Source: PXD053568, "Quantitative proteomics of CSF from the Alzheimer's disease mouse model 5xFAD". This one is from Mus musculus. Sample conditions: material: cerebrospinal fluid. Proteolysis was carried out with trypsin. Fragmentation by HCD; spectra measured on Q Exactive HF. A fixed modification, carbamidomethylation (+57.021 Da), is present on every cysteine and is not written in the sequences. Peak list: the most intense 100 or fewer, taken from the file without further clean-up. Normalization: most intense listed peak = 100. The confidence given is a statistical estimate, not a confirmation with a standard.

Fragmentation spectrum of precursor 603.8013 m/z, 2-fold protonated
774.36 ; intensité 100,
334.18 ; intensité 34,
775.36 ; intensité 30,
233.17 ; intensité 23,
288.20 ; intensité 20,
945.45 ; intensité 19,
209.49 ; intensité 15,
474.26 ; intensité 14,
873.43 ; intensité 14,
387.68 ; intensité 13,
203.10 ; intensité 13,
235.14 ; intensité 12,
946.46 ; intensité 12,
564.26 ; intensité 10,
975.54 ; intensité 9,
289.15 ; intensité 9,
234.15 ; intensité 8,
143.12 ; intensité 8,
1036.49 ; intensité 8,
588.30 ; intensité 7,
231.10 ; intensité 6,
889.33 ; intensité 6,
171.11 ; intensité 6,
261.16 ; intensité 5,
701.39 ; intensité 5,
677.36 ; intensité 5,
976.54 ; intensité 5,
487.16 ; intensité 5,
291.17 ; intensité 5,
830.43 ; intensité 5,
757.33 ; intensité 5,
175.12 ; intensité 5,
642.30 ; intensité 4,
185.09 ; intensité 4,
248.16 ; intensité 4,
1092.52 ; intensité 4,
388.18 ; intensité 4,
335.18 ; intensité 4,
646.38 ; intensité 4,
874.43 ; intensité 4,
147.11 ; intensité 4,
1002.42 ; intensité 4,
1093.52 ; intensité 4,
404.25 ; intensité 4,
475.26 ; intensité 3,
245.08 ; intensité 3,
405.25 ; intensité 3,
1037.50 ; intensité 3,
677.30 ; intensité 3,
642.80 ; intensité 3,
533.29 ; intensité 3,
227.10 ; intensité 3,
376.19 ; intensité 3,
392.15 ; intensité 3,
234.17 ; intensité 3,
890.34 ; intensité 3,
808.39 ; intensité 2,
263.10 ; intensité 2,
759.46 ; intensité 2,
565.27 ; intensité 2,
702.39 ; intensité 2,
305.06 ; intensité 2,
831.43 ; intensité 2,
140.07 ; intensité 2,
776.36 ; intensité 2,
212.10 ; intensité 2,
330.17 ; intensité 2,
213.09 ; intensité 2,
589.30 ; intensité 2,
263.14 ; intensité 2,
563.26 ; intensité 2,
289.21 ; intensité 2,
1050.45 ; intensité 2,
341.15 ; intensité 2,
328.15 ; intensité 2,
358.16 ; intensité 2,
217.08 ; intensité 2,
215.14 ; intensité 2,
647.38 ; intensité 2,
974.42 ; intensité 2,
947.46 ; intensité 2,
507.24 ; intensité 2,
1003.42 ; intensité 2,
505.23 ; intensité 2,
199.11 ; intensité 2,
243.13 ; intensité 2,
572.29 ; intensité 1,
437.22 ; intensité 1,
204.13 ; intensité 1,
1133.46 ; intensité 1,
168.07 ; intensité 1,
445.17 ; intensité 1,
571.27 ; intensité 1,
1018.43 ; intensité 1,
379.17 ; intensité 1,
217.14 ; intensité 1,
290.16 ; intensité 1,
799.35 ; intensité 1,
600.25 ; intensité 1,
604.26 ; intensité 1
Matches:
1. GLYVPNCDLR (prob. 0.99)
Modifications: only the fixed ones
Chemical formula: C52H83N15O16S
Calculated mass: 1205.5863 Da
Error: +1.5 ppm
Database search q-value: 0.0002
Organism: Mus musculus
Observed mass: 1205.588 Da
What each peak is: 143.12 [a2], 171.11 [b2], 175.12 [y1], 212.10 [int PN], 235.14 [int YV-CO], 263.14 [int YV], 288.20 [y2], 289.21 [y2 iso1], 334.18 [b3], 335.18 [b3 iso1], 379.17 [y6-NH3++], 387.68 [y6++], 388.18 [y6++ iso1], 437.22 [y7++], 487.16 [int PNCD], 563.26 [y4], 600.25 [int PNCDL], 677.30 [y5], 757.33 [y6-NH3], 774.36 [y6], 775.36 [y6 iso1], 776.36 [y6 iso2], 873.43 [y7], 874.43 [y7 iso1], 1036.49 [y8], 1037.50 [y8 iso1]